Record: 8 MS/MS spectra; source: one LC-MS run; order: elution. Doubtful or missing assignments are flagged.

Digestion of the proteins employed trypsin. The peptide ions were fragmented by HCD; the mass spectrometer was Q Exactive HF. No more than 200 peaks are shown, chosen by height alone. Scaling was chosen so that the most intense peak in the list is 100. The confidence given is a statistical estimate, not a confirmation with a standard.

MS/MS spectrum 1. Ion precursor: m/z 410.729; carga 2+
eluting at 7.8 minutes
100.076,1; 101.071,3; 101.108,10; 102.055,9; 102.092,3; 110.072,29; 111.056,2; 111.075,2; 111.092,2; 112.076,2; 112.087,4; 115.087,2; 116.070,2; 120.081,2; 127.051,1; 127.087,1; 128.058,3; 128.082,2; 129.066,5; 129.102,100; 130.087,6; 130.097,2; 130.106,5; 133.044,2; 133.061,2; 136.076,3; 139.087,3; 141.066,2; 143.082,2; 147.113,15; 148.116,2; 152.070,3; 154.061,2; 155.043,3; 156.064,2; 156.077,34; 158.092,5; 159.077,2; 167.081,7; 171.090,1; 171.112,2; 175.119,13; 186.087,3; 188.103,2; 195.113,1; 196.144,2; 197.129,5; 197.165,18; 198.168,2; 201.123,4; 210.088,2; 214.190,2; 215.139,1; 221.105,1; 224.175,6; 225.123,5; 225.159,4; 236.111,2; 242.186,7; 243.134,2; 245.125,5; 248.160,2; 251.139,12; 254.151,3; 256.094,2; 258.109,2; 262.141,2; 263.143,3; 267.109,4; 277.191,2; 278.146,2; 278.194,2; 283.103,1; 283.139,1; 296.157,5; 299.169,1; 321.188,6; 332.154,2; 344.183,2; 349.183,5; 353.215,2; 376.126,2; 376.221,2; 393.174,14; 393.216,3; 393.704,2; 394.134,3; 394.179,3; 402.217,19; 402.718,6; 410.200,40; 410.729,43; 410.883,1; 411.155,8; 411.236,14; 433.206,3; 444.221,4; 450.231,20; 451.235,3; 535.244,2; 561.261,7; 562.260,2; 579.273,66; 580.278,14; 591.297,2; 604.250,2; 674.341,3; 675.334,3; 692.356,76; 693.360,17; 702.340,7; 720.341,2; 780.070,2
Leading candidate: KLETSSR (prob. 95%)
Formula: C33H61N11O13; Share of listed intensity explained: 43%; Neutral mass: 819.443 Da
Identified fragments: 175.119 y1, 349.183 y3, 450.231 y4, 579.273 y5, 692.356 y6, 242.186 b2, 158.092 y1-NH3, 245.125 y2-NH3, 332.154 y3-NH3, 433.206 y4-NH3, 561.261 y5-H2O, 674.341 y6-H2O, 675.334 y6-NH3, 224.175 b2-H2O, 225.159 b2-NH3, 353.215 b3-H2O, 101.108 a1, 214.190 a2, 402.217 parent-NH3 2+, 410.729 parent 2+, 344.183 int. LET, 102.055 E immonium, 112.087 R-NH3 immonium, 402.718 parent-NH3 2+ iso1, 451.235 y4 iso1, 562.260 y5-H2O iso1, 580.278 y5 iso1, 693.360 y6 iso1

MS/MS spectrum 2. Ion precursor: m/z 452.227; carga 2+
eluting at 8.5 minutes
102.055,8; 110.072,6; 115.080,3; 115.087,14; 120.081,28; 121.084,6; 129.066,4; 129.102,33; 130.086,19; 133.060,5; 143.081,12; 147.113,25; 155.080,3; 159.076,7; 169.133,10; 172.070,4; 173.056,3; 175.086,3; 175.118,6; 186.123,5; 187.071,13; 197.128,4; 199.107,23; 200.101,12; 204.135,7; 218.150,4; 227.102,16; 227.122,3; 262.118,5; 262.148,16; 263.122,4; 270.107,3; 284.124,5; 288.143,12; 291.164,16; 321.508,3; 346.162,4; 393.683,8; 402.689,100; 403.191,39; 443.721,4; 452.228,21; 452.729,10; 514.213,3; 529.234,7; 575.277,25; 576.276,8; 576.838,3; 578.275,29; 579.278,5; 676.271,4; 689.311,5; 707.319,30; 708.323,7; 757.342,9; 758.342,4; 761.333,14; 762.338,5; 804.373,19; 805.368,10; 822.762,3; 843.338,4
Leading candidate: VPEGTESGK (prob. 80%)
Neutral mass: 902.439 Da
Identified fragments: 147.113 y1, 204.135 y2, 291.164 y3, 578.275 y6, 707.319 y7, 804.373 y8, 402.689 y8 2+, 197.128 b2, 757.342 b8, 129.102 y1-H2O, 130.086 y1-NH3, 186.123 y2-H2O, 689.311 y7-H2O, 393.683 y8-H2O 2+, 169.133 a2, 159.076 int. GT, 187.071 int. EG, 199.107 int. PE-CO, 227.102 int. PE, 284.124 int. PEG, 514.213 int. PEGTE, 102.055 E immonium, 403.191 y8 2+ iso1, 579.278 y6 iso1, 708.323 y7 iso1, 758.342 b8 iso1

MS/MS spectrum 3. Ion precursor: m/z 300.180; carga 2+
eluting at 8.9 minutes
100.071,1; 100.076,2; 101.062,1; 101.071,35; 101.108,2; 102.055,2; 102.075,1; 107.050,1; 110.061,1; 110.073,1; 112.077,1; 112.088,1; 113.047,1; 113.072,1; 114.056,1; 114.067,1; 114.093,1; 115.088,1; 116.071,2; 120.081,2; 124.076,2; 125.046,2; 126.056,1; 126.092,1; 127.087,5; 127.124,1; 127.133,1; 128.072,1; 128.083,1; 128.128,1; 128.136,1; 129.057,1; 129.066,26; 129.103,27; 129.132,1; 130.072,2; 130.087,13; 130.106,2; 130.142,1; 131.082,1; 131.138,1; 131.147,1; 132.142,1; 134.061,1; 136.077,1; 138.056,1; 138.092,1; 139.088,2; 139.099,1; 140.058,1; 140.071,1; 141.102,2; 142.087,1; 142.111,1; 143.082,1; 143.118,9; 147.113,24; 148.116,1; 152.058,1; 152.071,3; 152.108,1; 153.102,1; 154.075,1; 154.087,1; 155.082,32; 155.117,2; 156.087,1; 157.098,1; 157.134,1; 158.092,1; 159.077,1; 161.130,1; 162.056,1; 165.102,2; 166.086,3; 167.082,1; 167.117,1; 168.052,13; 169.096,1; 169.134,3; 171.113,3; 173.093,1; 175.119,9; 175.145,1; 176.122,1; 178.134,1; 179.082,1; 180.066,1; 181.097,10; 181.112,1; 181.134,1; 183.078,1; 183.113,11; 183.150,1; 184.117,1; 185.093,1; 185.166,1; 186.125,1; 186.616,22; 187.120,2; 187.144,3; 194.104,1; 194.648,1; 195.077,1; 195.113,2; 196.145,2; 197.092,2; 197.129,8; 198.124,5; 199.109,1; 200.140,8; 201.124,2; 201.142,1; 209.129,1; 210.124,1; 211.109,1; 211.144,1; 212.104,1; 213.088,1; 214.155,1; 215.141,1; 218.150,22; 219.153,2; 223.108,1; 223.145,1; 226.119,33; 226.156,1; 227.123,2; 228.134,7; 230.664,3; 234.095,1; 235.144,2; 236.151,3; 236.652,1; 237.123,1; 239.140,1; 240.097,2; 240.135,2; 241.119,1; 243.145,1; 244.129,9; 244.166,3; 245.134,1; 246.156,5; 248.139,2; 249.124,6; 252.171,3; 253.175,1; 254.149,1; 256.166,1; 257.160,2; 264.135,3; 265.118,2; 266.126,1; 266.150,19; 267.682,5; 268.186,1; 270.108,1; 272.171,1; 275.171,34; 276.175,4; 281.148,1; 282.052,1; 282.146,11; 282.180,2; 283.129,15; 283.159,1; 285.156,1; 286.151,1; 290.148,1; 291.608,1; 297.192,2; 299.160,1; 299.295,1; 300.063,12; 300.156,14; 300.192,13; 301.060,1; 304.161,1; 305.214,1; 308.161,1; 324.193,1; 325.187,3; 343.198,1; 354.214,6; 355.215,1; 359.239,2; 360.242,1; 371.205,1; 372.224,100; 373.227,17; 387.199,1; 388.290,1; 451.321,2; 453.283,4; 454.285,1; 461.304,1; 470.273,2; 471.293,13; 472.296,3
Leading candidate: GAVPGAK (prob. 70%)
Neutral mass: 598.345 Da
Identified fragments: 147.113 y1, 218.150 y2, 275.171 y3, 372.224 y4, 186.616 y4 2+, 471.293 y5, 236.151 y5 2+, 129.066 b2, 228.134 b3, 325.187 b4, 129.103 y1-H2O, 130.087 y1-NH3, 201.124 y2-NH3, 257.160 y3-H2O, 354.214 y4-H2O, 210.124 b3-H2O, 101.071 a2, 200.140 a3, 297.192 a4, 127.087 int. PG-CO, 143.118 int. AV-CO, 155.082 int. PG, 169.134 int. VP-CO, 171.113 int. AV, 197.129 int. VP, 226.119 int. PGA, 254.149 int. VPG, 101.108 K immonium, 102.075 a2 iso1, 148.116 y1 iso1, 156.087 int. PG iso1, 187.120 y4 2+ iso1, 201.142 a3 iso1, 219.153 y2 iso1, 227.123 int. PGA iso1, 236.652 y5 2+ iso1, 276.175 y3 iso1, 355.215 y4-H2O iso1, 373.227 y4 iso1, 472.296 y5 iso1

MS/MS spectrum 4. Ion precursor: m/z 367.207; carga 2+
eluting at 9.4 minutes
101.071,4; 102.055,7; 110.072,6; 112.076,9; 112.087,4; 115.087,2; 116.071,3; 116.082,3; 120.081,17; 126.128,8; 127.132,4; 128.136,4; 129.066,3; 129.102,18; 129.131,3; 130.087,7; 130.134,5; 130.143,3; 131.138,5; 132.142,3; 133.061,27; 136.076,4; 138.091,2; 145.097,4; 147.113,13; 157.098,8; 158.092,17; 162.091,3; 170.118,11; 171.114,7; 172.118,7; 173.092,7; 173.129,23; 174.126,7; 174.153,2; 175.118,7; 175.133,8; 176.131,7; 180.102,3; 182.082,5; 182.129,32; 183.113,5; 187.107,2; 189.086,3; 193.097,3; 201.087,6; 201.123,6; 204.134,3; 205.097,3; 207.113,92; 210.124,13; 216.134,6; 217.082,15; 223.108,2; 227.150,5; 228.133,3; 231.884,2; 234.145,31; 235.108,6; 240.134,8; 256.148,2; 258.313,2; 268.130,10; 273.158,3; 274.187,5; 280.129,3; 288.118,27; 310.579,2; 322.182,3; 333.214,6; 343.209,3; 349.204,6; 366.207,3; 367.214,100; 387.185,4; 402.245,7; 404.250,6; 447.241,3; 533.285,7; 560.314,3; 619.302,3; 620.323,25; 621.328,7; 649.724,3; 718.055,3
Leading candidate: ISEAVSK (prob. 95%)
Formula: C31H56N8O12; Share of listed intensity explained: 24%; Neutral mass: 732.399 Da
Identified fragments: 147.113 y1, 234.145 y2, 333.214 y3, 404.250 y4, 620.323 y6, 201.123 b2, 129.102 y1-H2O, 130.087 y1-NH3, 216.134 y2-H2O, 183.113 b2-H2O, 173.129 a2, 288.118 int. SEA, 387.185 int. SEAV, 102.055 E immonium, 621.328 y6 iso1

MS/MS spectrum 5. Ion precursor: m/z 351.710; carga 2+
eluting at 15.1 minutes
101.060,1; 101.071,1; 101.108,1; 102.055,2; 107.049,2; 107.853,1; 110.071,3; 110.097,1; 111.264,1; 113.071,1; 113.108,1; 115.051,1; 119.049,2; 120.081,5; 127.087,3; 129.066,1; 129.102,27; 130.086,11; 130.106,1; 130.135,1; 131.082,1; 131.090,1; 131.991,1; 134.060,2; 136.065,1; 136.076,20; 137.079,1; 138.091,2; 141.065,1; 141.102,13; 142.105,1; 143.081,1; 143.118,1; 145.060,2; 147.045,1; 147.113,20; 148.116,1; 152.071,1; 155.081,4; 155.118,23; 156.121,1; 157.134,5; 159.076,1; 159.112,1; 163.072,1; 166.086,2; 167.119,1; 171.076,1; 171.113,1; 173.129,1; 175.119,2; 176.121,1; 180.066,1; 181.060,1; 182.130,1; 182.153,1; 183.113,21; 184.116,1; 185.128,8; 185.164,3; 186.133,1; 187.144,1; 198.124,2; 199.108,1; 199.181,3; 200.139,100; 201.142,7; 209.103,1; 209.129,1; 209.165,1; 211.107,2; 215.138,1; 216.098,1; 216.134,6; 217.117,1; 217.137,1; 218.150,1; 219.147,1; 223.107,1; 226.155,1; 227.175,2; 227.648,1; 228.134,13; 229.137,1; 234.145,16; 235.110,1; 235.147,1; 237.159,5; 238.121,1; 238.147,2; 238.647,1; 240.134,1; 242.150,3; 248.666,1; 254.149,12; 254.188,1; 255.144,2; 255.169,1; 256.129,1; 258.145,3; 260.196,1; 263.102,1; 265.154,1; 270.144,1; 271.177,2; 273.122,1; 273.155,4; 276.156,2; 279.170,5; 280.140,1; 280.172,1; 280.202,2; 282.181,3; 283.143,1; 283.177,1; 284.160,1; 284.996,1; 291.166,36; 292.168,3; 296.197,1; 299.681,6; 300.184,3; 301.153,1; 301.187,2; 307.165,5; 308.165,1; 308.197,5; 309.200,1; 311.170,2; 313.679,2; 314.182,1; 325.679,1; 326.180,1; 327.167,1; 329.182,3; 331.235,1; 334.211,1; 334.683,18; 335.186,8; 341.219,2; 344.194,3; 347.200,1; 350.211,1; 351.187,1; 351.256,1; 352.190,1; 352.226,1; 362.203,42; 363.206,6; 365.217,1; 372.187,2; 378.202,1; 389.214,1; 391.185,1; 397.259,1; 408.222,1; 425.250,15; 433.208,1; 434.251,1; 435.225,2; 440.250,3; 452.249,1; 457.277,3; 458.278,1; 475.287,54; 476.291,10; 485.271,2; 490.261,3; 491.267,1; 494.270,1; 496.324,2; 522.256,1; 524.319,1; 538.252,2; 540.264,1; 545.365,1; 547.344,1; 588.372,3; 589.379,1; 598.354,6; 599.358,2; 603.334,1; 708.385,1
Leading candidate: NILAGSK (prob. 95%)
Formula: C30H55N9O10; Share of listed intensity explained: 57%; Neutral mass: 701.405 Da
Identified fragments: 147.113 y1, 234.145 y2, 291.166 y3, 362.203 y4, 475.287 y5, 238.147 y5 2+, 588.372 y6, 228.134 b2, 341.219 b3, 129.102 y1-H2O, 130.086 y1-NH3, 216.134 y2-H2O, 217.117 y2-NH3, 273.155 y3-H2O, 344.194 y4-H2O, 457.277 y5-H2O, 211.107 b2-NH3, 452.249 b5-NH3, 200.139 a2, 101.071 int. AG-CO, 129.066 int. AG, 145.060 int. GS, 157.134 int. LA-CO, 185.128 int. LA, 199.181 int. IL-CO, 216.098 int. AGS, 227.175 int. IL, 242.150 int. LAG, 329.182 int. LAGS, 101.108 K immonium, 130.106 y1-H2O iso1, 148.116 y1 iso1, 186.133 int. LA iso1, 201.142 a2 iso1, 217.137 y2-H2O iso1, 229.137 b2 iso1, 235.147 y2 iso1, 238.647 y5 2+ iso1, 292.168 y3 iso1, 363.206 y4 iso1, 458.278 y5-H2O iso1, 476.291 y5 iso1, 589.379 y6 iso1

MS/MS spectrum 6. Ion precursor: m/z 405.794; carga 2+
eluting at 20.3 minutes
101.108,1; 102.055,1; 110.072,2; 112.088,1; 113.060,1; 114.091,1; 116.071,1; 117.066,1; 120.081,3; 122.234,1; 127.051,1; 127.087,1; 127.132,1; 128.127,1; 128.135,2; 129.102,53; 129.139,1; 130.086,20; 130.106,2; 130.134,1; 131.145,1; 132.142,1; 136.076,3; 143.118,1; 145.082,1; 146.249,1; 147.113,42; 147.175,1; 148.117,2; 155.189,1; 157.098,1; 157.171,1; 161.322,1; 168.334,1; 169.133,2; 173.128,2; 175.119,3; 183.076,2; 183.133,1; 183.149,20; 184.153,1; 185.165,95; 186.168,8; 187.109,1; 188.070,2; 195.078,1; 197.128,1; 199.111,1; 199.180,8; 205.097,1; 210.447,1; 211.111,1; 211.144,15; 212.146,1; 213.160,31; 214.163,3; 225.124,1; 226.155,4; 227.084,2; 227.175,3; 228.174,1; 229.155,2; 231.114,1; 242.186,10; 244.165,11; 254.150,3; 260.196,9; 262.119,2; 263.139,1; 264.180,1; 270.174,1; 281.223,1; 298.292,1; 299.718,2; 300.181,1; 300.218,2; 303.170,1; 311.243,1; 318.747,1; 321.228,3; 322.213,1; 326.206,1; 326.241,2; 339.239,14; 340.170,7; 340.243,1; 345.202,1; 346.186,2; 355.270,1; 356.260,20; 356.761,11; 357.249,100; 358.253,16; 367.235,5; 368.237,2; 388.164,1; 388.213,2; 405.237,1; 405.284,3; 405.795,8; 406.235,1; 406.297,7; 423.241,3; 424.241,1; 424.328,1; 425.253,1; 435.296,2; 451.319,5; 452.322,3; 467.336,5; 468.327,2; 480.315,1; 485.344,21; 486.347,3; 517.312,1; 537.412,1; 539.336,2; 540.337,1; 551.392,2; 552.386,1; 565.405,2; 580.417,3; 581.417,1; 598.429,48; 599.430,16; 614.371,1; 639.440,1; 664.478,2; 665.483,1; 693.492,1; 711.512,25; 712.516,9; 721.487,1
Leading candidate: VLLKPIK (prob. 95%)
Formula: C40H75N9O8; Share of listed intensity explained: 82%; Neutral mass: 809.573 Da
Identified fragments: 147.113 y1, 260.196 y2, 357.249 y3, 485.344 y4, 598.429 y5, 299.718 y5 2+, 711.512 y6, 356.260 y6 2+, 213.160 b2, 326.241 b3, 551.392 b5, 664.478 b6, 129.102 y1-H2O, 130.086 y1-NH3, 242.186 y2-H2O, 339.239 y3-H2O, 467.336 y4-H2O, 185.165 a2, 405.795 parent 2+, 183.149 int. PI-CO, 199.180 int. LL-CO, 211.144 int. PI, 226.155 int. KP, 227.175 int. LL, 355.270 int. LLK, 452.322 int. LLKP, 101.108 K immonium, 130.106 y1-H2O iso1, 148.117 y1 iso1, 184.153 int. PI-CO iso1, 186.168 a2 iso1, 212.146 int. PI iso1, 214.163 b2 iso1, 300.218 y5 2+ iso1, 340.243 y3-H2O iso1, 356.761 y6 2+ iso1, 358.253 y3 iso1, 406.297 parent 2+ iso1, 486.347 y4 iso1, 599.430 y5 iso1, 665.483 b6 iso1, 712.516 y6 iso1

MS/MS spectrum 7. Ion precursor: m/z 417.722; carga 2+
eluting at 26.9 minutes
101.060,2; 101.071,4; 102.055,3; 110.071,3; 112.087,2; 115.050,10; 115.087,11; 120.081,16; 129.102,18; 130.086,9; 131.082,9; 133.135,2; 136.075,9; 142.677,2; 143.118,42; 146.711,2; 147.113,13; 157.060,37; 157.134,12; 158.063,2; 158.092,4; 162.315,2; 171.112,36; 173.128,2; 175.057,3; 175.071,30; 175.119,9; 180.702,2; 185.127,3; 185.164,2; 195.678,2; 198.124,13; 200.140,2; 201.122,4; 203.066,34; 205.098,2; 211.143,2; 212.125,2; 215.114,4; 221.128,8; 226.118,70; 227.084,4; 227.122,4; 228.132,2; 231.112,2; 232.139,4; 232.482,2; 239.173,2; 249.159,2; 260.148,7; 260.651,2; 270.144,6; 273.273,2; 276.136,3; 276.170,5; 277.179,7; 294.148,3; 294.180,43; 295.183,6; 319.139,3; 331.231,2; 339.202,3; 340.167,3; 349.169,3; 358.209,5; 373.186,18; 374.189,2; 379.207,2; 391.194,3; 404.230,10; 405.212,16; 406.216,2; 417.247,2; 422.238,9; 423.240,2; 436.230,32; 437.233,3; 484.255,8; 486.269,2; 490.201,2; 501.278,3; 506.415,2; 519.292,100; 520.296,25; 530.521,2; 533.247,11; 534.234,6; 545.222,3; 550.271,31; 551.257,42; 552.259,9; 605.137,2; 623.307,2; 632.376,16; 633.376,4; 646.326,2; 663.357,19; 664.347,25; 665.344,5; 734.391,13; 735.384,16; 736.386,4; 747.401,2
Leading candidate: SDIPQFK (prob. 95%)
Formula: C38H59N9O12; Share of listed intensity explained: 39%; Neutral mass: 833.429 Da
Identified fragments: 147.113 y1, 294.180 y2, 422.238 y3, 519.292 y4, 260.148 y4 2+, 632.376 y5, 747.401 y6, 203.066 b2, 129.102 y1-H2O, 130.086 y1-NH3, 276.170 y2-H2O, 404.230 y3-H2O, 405.212 y3-NH3, 501.278 y4-H2O, 175.071 a2, 339.202 int. IPQ, 373.186 int. PQF, 486.269 int. IPQF, 101.071 Q immonium, 120.081 F immonium, 260.651 y4 2+ iso1, 295.183 y2 iso1, 374.189 int. PQF iso1, 406.216 y3-NH3 iso1, 423.240 y3 iso1, 520.296 y4 iso1, 633.376 y5 iso1

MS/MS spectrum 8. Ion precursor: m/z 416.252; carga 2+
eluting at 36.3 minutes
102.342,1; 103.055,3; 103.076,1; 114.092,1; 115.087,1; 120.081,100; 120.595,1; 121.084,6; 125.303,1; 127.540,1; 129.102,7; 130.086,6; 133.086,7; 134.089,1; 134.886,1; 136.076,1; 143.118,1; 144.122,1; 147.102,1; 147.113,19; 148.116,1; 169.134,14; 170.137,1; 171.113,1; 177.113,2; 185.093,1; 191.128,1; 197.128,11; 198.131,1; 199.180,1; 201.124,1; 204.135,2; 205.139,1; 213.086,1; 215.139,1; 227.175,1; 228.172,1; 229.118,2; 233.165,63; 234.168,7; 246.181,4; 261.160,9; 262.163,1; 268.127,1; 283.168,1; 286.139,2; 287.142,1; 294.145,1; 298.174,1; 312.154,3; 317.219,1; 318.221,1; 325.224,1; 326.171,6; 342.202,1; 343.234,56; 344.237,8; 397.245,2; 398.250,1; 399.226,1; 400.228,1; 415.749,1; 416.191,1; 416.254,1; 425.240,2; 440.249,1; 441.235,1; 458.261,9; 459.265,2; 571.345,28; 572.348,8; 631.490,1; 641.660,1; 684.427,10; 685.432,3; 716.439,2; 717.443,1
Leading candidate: FLLDPVK (prob. 75%) or FIIDPVK (prob. 20%)
The sequence fits with Ile and with Leu.
Neutral mass: 830.489 Da
Identified fragments (top candidate): 147.113 y1, 246.181 y2, 343.234 y3, 458.261 y4, 571.345 y5, 684.427 y6, 261.160 b2, 129.102 y1-H2O, 130.086 y1-NH3, 228.172 y2-H2O, 325.224 y3-H2O, 440.249 y4-H2O, 441.235 y4-NH3, 233.165 a2, 416.254 parent 2+, 169.134 int. PV-CO, 185.093 int. DP-CO, 197.128 int. PV, 199.180 int. LL-CO, 201.124 int. LD-CO, 213.086 int. DP, 227.175 int. LL, 229.118 int. LD, 312.154 int. DPV, 326.171 int. LDP, 342.202 int. LLD, 425.240 int. LDPV, 120.081 F immonium, 121.084 F immonium iso1, 148.116 y1 iso1, 170.137 int. PV-CO iso1, 198.131 int. PV iso1, 234.168 a2 iso1, 262.163 b2 iso1, 344.237 y3 iso1, 459.265 y4 iso1, 572.348 y5 iso1, 685.432 y6 iso1